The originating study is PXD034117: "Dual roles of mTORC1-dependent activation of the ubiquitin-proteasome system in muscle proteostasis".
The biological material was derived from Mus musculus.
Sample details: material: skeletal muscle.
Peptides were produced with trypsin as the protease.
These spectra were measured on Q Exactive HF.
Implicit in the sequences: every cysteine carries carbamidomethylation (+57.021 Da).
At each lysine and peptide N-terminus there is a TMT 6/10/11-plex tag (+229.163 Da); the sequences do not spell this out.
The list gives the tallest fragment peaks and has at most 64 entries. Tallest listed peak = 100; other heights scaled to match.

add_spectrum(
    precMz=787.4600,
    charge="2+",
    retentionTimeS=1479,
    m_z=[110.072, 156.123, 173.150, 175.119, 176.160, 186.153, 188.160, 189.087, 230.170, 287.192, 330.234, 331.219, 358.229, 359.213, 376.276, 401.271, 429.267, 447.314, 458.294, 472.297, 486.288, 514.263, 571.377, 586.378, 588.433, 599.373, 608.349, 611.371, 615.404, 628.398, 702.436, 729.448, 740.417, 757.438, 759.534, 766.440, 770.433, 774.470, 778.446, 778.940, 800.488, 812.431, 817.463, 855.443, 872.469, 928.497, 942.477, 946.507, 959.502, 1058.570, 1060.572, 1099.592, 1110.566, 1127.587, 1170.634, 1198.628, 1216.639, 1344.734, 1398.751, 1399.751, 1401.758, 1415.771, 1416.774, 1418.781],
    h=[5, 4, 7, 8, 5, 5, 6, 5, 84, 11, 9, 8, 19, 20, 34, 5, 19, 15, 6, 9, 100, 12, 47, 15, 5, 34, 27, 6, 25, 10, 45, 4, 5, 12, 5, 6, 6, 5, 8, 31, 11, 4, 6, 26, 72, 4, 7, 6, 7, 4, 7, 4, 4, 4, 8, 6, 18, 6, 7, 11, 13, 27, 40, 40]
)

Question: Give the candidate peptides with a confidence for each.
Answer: ELREDSPAAK
Match probability: 90%

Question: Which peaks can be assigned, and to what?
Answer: tag ion at 230.170; a(1) at 331.219; b(1) at 359.213; y(1) at 376.276; y(2) at 447.314; b(2) at 472.297; int LRED at 514.263; y(9)^2 at 608.349; b(3)-NH3 at 611.371; y(4) at 615.404; b(3) at 628.398; y(5) at 702.436; a(4) at 729.448; b(4)-NH3 at 740.417; b(4) at 757.438; p-H2O^2 at 778.446; p-NH3^2 at 778.940; y(6) at 817.463; b(5)-NH3 at 855.443; b(5) at 872.469; y(7)-H2O at 928.497; b(6)-NH3 at 942.477; y(7) at 946.507; b(6) at 959.502; a(8) at 1099.592; b(8)-NH3 at 1110.566; b(8) at 1127.587; a(9) at 1170.634; b(9) at 1198.628

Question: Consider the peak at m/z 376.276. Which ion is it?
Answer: You are looking at y(1) at m/z 376.276, which corresponds to the last residue (K), charge 1+.

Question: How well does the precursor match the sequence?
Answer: From the calculated m/z, 787.4511, an error of +11.3 ppm follows.

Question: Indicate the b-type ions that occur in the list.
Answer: b1, b2, b3, b4, b5, b6, b8 and b9.

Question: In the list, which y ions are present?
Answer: y1, y2, y4, y5, y6, y7 and y9.